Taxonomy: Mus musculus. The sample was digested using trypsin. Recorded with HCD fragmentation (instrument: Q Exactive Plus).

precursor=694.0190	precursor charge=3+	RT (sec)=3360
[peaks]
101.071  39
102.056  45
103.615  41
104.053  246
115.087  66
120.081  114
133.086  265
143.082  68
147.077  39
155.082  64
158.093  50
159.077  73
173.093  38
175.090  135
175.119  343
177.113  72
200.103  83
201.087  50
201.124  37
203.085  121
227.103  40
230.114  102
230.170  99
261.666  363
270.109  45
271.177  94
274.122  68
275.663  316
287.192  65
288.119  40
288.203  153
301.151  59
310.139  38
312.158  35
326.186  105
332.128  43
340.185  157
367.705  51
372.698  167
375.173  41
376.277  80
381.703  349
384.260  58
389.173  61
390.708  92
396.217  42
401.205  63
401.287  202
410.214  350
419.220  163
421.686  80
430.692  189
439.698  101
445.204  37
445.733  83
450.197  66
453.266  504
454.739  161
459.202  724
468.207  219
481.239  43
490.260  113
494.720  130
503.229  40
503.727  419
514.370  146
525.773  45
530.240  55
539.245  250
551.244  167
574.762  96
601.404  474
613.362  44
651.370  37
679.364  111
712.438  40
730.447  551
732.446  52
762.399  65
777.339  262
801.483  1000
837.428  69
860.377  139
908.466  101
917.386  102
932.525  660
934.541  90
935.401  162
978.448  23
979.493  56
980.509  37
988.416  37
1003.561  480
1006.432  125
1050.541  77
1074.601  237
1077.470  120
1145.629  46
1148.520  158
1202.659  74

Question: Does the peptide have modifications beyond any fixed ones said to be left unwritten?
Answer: Yes, it bears a TMT 6/10/11-plex tag on the N-terminus and phosphorylation on S3.

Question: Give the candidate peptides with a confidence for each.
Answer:
1) [TMT6plex]-GPS[Phospho]PETGAAAMAESIIIR: 0.99

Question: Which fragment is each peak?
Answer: 102.056: imm E | 104.053: imm M | 115.087: int. AA-CO | 143.082: int. AA | 158.093: y1-NH3 | 159.077: int. TG | 173.093: int. AE-CO | 175.090: int. AM-CO | 175.119: y1 | 200.103: int. GAA | 201.087: int. AE | 201.124: int. SI | 203.085: int. AM | 227.103: int. PE | 230.114: int. TGA | 230.170: intact tag | 270.109: int. ETG-H2O | 271.177: y2-NH3 | 274.122: int. AAM | 287.192: b1 | 288.119: int. ETG | 288.203: y2 | 301.151: int. TGAA | 332.128: int. MAE | 384.260: y3-NH3 | 401.205: int. AESI | 401.287: y3 | 453.266: b3-H3PO4 | 514.370: y4 | 551.244: b3 | 601.404: y5 | 679.364: b5-H3PO4 | 712.438: y6-H2O | 730.447: y6 | 777.339: b5 | 801.483: y7 | 837.428: b7-H3PO4 | 860.377: b6-H2O | 908.466: b8-H3PO4 | 932.525: y8 | 935.401: b7 | 1003.561: y9 | 1050.541: b10-H3PO4 | 1074.601: y10 | 1145.629: y11 | 1148.520: b10 | 1202.659: y12

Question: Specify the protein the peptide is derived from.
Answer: Nuclear protein localization protein 4 homolog (Nploc4, A0A991EQV5), residues 34 to 51.